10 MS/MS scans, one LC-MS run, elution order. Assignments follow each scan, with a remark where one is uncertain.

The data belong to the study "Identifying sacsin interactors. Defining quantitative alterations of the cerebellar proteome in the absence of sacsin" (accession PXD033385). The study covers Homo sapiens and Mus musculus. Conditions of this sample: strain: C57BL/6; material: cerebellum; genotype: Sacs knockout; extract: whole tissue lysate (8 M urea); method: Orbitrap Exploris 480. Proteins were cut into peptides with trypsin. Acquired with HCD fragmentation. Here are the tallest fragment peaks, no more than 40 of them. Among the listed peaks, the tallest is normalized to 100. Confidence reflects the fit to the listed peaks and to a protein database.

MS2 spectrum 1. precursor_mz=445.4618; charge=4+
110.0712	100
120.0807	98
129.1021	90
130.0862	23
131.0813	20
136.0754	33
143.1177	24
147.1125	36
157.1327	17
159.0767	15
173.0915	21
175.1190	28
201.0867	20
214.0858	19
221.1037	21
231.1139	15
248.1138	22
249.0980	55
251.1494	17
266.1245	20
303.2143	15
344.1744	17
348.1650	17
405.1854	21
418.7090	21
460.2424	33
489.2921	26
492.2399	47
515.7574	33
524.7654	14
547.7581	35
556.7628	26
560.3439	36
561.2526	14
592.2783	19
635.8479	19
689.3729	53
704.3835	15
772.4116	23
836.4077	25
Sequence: QHVGSSAEFM[+15.9949]EAWRK - confident
Calculated mass: 1777.8206 Da
Ion assignments: immonium H (110.07), immonium F (120.08), y1-H2O (129.10), y1-NH3 (130.09), int SA-CO (131.08), y1 (147.11), int SA (159.08), int AE-CO (173.09), int AE (201.09), b2-H2O (248.11), b2-NH3 (249.10), b2 (266.12), y2 (303.21), b3-NH3 (348.17), b4-NH3 (405.19), y6++ (418.71), y7-CH4SO++ (460.24), y3 (489.29), y7++ (492.24), y8-CH4SO++ (524.77), y8-H2O++ (547.76), y8++ (556.76), y9++ (592.28), y5 (689.37), y6-CH4SO (772.41), y6 (836.41)

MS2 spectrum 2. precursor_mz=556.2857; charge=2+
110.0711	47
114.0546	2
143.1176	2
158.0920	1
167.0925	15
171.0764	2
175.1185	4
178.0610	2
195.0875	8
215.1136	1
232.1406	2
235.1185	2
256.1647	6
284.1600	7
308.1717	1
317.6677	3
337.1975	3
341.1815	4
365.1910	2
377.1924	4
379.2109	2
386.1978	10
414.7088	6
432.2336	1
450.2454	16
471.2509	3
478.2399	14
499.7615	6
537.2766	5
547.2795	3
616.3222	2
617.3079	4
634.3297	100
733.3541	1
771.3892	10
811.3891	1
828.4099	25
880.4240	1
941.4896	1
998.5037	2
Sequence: [+42.0106]-AGLGHPSAFGR - confident
Calculated mass: 1110.5570 Da | Taxon: Mus musculus
Ion assignments: immonium H (110.07), b1 (114.05), y1-NH3 (158.09), int GH-CO (167.09), b2 (171.08), y1 (175.12), int GH (195.09), y2-NH3 (215.11), y2 (232.14), int HP (235.12), a3 (256.16), b3 (284.16), int LGH (308.17), y6++ (317.67), b4 (341.18), int GLGH (365.19), y7-H2O++ (377.19), y3 (379.21), y7++ (386.20), y8++ (414.71), y4-H2O (432.23), y4 (450.25), y9++ (471.25), b5 (478.24), y10++ (499.76), y5 (537.28), p-H2O++ (547.28), y6-H2O (616.32), y6-NH3 (617.31), y6 (634.33), y7 (771.39), y8-NH3 (811.39), y8 (828.41), b9 (880.42), y9 (941.49)

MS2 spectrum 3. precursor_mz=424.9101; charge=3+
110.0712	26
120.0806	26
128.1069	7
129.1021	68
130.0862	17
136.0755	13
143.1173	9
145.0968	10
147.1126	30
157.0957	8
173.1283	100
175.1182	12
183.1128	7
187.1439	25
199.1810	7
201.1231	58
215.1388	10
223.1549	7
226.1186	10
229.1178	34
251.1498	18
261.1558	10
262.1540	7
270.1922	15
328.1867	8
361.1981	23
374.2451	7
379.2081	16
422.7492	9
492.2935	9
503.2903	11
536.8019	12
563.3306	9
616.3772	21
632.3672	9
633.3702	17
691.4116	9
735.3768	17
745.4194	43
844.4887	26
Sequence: TVDLVELERAK - confident
Calculated mass: 1271.7085 Da | Taxon: Mus musculus
Ion assignments: y1-H2O (129.10), y1-NH3 (130.09), y1 (147.11), a2 (173.13), b2-H2O (183.11), b2 (201.12), int DL (229.12), int VDL (328.19), y7++ (422.75), y4 (503.29), y9++ (536.80), y5 (616.38), y6 (745.42), y7 (844.49)

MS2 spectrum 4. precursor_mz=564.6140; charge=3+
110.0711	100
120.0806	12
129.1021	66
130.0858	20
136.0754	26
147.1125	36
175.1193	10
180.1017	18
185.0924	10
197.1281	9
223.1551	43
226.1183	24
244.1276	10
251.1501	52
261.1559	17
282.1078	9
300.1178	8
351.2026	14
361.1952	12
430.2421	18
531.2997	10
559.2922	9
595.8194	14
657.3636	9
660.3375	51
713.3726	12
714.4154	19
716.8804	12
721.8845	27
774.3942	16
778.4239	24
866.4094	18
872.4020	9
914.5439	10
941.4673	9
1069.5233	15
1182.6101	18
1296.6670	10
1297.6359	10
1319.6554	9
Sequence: AC[+57.0215]FVHTGVYNLGTPR - fairly confident
Calculated mass: 1690.8250 Da
Ion assignments: immonium H (110.07), immonium F (120.08), immonium Y (136.08), y1 (175.12), y4 (430.24), y6 (657.36), y13-H2O++ (721.88), b8 (872.40), y12-NH3 (1296.67)

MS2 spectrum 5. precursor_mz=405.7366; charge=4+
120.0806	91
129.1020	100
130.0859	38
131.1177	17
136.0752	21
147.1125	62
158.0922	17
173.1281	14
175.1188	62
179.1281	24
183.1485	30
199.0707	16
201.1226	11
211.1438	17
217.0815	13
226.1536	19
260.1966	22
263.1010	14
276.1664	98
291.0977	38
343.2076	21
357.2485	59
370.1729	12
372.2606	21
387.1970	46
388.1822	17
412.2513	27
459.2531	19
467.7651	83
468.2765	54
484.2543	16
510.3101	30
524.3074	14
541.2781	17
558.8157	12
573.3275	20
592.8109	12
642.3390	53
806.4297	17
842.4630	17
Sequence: KGFLFRGQISEPLK - fairly confident
Calculated mass: 1618.9195 Da | Taxon: Mus musculus
Ion assignments: immonium F (120.08), y1-H2O (129.10), y1-NH3 (130.09), y1 (147.11), b3-H2O++ (158.09), int IS-CO (173.13), y3++ (179.13), int PL-CO (183.15), int SE-H2O (199.07), int IS (201.12), int PL (211.14), int SE (217.08), y2 (260.20), y3 (357.25), b8-NH3++ (459.25), b8++ (467.77), y4-H2O (468.28), b9++ (524.31), b10-H2O++ (558.82), y5 (573.33)

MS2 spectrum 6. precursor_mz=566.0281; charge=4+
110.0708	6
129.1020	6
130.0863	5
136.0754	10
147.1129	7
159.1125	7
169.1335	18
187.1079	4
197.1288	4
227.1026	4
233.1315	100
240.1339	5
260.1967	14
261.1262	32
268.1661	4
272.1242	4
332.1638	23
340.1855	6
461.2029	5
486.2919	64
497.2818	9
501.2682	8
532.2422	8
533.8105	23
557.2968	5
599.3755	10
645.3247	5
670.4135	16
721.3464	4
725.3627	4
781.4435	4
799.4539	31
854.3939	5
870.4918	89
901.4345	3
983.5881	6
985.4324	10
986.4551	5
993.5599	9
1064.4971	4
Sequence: VSALERESQYLMESHPEQK - fairly confident
Calculated mass: 2260.0794 Da | Taxon: Mus musculus
Ion assignments: immonium H (110.07), y1-H2O (129.10), y1-NH3 (130.09), immonium Y (136.08), y1 (147.11), a2 (159.11), b2 (187.11), b3-H2O (240.13), y4 (501.27), y18+++ (721.35), y6 (725.36), y7 (854.39), y8 (985.43)
Further peaks fit a co-eluting peptide: M[+15.9949]IAEAIPELK [z=2] - y2 (260.20), b2 (261.13), b3 (332.16), y4 (486.29), b5 (532.24), y5 (599.38), b6 (645.32), y6 (670.41), y7 (799.45), y8 (870.49)

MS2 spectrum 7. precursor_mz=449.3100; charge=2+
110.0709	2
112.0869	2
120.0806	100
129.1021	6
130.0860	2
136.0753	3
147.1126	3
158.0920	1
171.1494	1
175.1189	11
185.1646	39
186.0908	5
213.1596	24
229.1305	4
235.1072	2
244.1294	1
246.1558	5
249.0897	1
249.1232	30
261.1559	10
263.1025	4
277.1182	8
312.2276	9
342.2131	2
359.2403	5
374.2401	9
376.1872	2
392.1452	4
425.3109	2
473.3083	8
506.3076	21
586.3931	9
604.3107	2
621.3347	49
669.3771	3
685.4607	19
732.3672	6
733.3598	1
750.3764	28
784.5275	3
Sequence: LVVIVLNK - confident
Calculated mass: 896.6059 Da
Ion assignments: y1-H2O (129.10), y1-NH3 (130.09), y1 (147.11), a2 (185.16), b2 (213.16), y2-NH3 (244.13), y2 (261.16), b3 (312.23), y3 (374.24), b4 (425.31), y4 (473.31), y5 (586.39), y6 (685.46), y7 (784.53)
Further peaks fit a co-eluting peptide: FEDFLAR [z=2] - y1 (175.12), y2 (246.16), b2 (277.12), y3 (359.24), b3 (392.15), y4 (506.31), y5 (621.33), y6 (750.38)

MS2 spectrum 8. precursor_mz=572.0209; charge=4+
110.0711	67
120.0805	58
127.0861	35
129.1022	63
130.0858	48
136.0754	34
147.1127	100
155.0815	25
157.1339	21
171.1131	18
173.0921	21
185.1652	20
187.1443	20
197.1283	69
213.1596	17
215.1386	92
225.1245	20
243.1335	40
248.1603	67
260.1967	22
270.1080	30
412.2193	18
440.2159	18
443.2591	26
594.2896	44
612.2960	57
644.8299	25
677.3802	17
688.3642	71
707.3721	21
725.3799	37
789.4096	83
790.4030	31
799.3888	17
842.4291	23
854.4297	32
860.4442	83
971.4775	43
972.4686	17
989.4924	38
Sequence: ELEGLFHTIDSDNTNHVDTK - tentative
Ion assignments: immonium H (110.07), immonium F (120.08), y1-H2O (129.10), y1-NH3 (130.09), y1 (147.11), y3-H2O++ (173.09), a2 (215.14), b2-H2O (225.12), b2 (243.13), y2 (248.16)

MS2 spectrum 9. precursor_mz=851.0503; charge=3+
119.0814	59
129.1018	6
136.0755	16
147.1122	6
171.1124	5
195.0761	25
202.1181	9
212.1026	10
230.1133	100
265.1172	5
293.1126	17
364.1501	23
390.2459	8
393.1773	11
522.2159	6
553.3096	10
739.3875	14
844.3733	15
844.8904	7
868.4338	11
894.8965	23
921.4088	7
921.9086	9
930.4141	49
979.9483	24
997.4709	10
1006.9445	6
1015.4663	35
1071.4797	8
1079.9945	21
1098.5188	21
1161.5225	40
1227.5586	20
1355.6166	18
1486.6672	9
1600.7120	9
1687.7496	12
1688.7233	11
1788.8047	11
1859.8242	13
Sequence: TQYEAVATSNMQETEEWYRSK - confident
Calculated mass: 2550.1333 Da | Taxon: Mus musculus
Ion assignments: y1-H2O (129.10), immonium Y (136.08), y1 (147.11), int AV (171.11), a2 (202.12), b2-H2O (212.10), b2 (230.11), int YE-CO (265.12), int YE (293.11), int YEA (364.15), y3 (390.25), b3 (393.18), b4 (522.22), y4 (553.31), y5 (739.39), y13++ (844.37), y6 (868.43), y14++ (894.90), y15-H2O++ (921.41), y15-NH3++ (921.91), y15++ (930.41), y16++ (979.95), y7 (997.47), y17-NH3++ (1006.94), y17++ (1015.47), y18-NH3++ (1071.48), y18++ (1079.99), y8 (1098.52), y19++ (1161.52), y9 (1227.56), y10 (1355.62), y11 (1486.67), y12 (1600.71), y13 (1687.75), y14 (1788.80), y15 (1859.82)

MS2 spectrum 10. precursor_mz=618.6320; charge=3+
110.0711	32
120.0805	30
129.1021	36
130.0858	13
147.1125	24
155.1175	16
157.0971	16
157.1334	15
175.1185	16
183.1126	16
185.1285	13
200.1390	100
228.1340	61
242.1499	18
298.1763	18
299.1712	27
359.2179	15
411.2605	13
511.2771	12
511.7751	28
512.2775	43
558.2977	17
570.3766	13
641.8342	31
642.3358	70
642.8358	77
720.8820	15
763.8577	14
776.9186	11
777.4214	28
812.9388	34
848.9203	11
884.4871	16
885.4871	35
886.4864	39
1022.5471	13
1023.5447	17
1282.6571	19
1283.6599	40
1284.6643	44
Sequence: SPLIIFSDC[+57.0215]NM[+15.9949]ENAVK - tentative
Ion assignments: immonium F (120.08), y1-H2O (129.10), y1-NH3 (130.09), y1 (147.11), a2 (157.10), b3 (298.18), b4 (411.26)